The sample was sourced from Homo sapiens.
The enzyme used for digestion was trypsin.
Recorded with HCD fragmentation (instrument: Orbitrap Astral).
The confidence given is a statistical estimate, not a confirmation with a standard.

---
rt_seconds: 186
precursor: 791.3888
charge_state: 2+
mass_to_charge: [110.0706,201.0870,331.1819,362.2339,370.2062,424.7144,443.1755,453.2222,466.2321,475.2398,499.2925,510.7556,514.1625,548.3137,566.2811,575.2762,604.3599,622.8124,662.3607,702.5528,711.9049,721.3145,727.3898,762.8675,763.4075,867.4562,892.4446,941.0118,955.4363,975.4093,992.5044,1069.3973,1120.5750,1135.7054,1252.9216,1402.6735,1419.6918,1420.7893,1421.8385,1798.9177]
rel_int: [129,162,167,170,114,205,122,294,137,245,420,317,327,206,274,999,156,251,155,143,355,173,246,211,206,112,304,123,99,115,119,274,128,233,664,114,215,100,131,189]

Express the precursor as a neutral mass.
1580.763 Da, where the mass equals 2 times (m/z − 1.00728).

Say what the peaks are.
575.2762 is b8++, 499.2925 is b2+, 510.7556 is b7++, 892.4446 is b5+, 622.8124 is b9-H2O++, 475.2398 is b6++, 763.4075 is b4+, 362.2339 is b1+, 662.3607 is b3+, 466.2321 is b6-H2O++, 110.0706 is H immonium

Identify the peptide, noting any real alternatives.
{"(+304.21)-GHYTEGAELVDS": 0.99}

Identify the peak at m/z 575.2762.
The ion b8++ accounts for m/z 575.2762: the first 8 residues (GHYTEGAE), charge 2+.

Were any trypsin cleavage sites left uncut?
No site was missed.

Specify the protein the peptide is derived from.
Tubulin beta-3 chain (TUBB3, Q13509), residues 104 to 115 (other genes whose proteins hold it: 4).

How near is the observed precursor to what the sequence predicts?
Calculated m/z: 791.3894; error: -0.8 ppm.